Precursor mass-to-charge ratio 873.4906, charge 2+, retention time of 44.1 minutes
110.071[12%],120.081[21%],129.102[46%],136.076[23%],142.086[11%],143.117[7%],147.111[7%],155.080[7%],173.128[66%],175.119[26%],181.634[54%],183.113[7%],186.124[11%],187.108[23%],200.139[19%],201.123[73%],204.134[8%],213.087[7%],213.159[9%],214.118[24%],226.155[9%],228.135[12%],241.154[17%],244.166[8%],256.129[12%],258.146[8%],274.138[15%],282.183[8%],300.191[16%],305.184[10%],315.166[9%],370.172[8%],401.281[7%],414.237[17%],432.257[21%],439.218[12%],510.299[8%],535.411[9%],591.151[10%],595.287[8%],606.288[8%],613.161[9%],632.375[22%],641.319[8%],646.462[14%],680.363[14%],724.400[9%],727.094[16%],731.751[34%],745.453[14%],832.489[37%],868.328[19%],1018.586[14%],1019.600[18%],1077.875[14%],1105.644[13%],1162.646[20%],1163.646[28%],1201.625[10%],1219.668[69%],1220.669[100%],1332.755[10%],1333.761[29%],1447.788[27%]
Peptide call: SLVNLGGSK(+58.01)SISISVAR
Certainty: 75%
Matched peaks: y12 isotope 1220.669, b2 201.123, y12 1219.668, a2 173.128, y8 832.489, y11 isotope 1163.646, y1 175.119, y6 632.375, y4 432.257, y11 1162.646, b4 414.237, b3 300.191, y9 1018.586, y7 745.453, internal-LGG 228.135, b12 1201.625, y13 1332.755, internal-LGGS 315.166, b5-NH3 510.299, internal-SVA 258.146, b3-H2O 282.183, b2-H2O 183.113

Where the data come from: Taxonomy: Mus musculus. Experimental condition: material: keratinocytes; genotype: Cre-inducible TurboID-MAP3K1 transgenic. The protease here was trypsin. Acquired on Orbitrap Eclipse with HCD.